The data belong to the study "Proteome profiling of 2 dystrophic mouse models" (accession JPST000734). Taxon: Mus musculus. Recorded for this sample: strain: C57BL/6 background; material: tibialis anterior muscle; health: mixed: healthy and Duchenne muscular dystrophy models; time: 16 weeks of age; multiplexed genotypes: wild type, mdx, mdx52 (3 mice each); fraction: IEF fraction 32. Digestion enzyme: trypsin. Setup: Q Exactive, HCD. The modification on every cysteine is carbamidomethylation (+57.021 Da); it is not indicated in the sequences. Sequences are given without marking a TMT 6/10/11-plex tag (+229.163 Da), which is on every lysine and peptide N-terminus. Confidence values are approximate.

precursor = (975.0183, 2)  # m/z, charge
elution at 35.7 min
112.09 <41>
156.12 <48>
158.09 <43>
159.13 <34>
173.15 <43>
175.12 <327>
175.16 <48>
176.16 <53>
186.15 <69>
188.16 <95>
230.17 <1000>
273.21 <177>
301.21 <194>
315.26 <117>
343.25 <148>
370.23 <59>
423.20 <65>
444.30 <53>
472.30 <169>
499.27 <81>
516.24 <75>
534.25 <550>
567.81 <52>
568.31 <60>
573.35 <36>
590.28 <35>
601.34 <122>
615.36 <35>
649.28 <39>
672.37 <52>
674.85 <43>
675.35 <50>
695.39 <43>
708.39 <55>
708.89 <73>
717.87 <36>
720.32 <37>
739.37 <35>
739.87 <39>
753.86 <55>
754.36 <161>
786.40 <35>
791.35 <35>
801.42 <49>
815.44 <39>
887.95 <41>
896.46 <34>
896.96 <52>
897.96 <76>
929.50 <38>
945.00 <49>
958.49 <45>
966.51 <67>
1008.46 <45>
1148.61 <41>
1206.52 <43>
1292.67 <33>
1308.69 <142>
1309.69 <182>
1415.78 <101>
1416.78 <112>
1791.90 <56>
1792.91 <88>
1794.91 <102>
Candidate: LEEAEKAADE(me)SER, uncertain or LEEAEKAADESE(me)R, uncertain
Same sequence; the site is what is uncertain.
Precursor neutral mass: 1948.022 Da
Marked peaks for the first candidate: y1+ at 175.12 | y4+ at 534.25 | y5+ at 649.28 | y6+ at 720.32 | y7+ at 791.35 | y8+ at 1148.61 | y10++ at 674.85 | y11++ at 739.37 | b1+ at 343.25 | b2+ at 472.30 | b3+ at 601.34 | b4+ at 672.37 | b5+ at 801.42 | b7++ at 615.36 | b9+ at 1415.78 | b9++ at 708.39 | b12++ at 887.95 | y1-NH3+ at 158.09 | y4-H2O+ at 516.24 | a1+ at 315.26 | a2+ at 444.30 | a3+ at 573.35 | precursor-NH3++ at 966.51 | imm(R-NH3) at 112.09 | whole tag at 230.17 | y10++ 13C at 675.35 | b9++ 13C at 708.89 | y11++ 13C at 739.87 | b9+ 13C at 1416.78